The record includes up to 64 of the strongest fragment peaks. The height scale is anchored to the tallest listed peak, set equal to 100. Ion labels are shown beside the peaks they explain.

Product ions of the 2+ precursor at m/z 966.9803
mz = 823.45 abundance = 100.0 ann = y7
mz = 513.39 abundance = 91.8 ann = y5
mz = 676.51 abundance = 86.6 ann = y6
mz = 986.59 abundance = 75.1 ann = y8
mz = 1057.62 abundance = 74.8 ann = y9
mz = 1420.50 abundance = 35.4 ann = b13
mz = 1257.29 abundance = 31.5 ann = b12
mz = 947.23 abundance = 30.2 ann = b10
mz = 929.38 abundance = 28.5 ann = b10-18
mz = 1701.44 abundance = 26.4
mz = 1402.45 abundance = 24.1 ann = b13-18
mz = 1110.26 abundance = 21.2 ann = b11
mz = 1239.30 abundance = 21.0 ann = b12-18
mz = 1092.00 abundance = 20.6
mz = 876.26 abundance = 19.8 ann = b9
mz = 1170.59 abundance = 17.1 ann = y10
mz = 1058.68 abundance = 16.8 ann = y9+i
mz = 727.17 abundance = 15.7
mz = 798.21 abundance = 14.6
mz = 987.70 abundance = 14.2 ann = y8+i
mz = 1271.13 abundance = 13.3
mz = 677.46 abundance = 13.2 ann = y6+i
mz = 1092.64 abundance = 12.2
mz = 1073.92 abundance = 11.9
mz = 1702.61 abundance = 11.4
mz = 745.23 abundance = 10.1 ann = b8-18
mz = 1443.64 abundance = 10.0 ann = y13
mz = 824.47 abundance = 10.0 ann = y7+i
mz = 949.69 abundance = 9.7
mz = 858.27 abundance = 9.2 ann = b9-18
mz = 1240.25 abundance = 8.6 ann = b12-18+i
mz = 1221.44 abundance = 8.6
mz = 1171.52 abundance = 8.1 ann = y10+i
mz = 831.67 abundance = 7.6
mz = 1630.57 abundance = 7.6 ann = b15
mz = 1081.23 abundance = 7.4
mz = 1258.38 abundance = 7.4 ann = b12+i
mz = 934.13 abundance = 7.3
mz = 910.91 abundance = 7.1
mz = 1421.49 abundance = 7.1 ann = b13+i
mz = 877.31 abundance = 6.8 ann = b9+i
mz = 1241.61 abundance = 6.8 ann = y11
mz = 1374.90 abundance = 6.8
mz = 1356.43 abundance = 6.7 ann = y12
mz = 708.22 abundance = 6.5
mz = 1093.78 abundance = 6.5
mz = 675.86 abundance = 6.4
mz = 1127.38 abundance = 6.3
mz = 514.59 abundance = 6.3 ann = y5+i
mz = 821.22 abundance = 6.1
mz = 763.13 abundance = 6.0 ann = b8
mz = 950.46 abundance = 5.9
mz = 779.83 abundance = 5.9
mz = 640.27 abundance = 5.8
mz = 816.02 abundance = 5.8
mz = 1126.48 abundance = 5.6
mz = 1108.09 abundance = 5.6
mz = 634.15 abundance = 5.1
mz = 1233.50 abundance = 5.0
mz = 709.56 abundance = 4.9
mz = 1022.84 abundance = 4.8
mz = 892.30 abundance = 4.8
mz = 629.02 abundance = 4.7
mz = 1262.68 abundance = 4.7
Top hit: MSASLSDALAYFYPLAGR, probability 99%
Chemical formula: C88H133N21O26S
Calculated monoisotopic mass: 1931.9451 Da
Precursor error: +0.5 ppm
Residues the ladder does not order: M1-L5, P14-L15, A16-R18

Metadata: The sample was obtained from Oryza sativa. Shotgun proteogenomics of undifferentiated cultured rice cells to build a proteome database that maps peptides to the rice genome and finds novel gene features. Tryptic digests were analysed unfractionated or after strong cation exchange or isoelectric focusing fractionation. The sample: material: undifferentiated cultured cells; extract: tryptic digest. Protease used: trypsin. Measurements were performed with LTQ Orbitrap as the instrument. Fragments were measured at unit resolution, so match them within 0.5 m/z.